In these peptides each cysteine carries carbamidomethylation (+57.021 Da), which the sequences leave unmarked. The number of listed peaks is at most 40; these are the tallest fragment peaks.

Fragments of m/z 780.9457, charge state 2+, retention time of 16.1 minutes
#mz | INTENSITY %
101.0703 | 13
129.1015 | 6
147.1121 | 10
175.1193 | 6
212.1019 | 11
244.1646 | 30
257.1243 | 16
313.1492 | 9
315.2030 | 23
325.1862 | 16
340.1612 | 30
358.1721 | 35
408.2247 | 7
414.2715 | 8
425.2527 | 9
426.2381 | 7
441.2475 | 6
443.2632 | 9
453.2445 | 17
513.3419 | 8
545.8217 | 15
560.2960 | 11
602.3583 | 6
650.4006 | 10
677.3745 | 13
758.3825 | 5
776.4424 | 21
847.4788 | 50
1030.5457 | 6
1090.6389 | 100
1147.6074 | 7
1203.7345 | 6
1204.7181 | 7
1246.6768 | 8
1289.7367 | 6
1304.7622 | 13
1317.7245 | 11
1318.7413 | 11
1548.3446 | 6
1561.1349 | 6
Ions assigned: 101.0703 a2, 129.1015 y1-H2O, 147.1121 y1, 244.1646 y2, 257.1243 b3, 313.1492 int PSQ, 315.2030 y3, 340.1612 b4-H2O, 358.1721 b4, 414.2715 y4, 441.2475 int PSQK, 453.2445 b5-H2O, 513.3419 y5, 545.8217 y10 2+, 602.3583 y11 2+, 650.4006 y6, 677.3745 int PSQKHV, 1030.5457 b10-H2O, 1090.6389 y10, 1147.6074 b11, 1203.7345 y11, 1246.6768 b12, 1289.7367 a13, 1304.7622 y12, 1317.7245 b13
Top candidate: GAQTLPSQKHVVAPK
ID confidence: near certain, 99%
Other candidates: none
Calculated monoisotopic mass: 1559.8784 Da | Bonds covered: 9 of 14 | Neutral mass: 1559.877 Da | Residues the ladder does not order: G1-Q3, P6-K9

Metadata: Conditions of this sample: run type: standard. Note that fragmentation was by HCD. Sample: chemically synthesised peptides.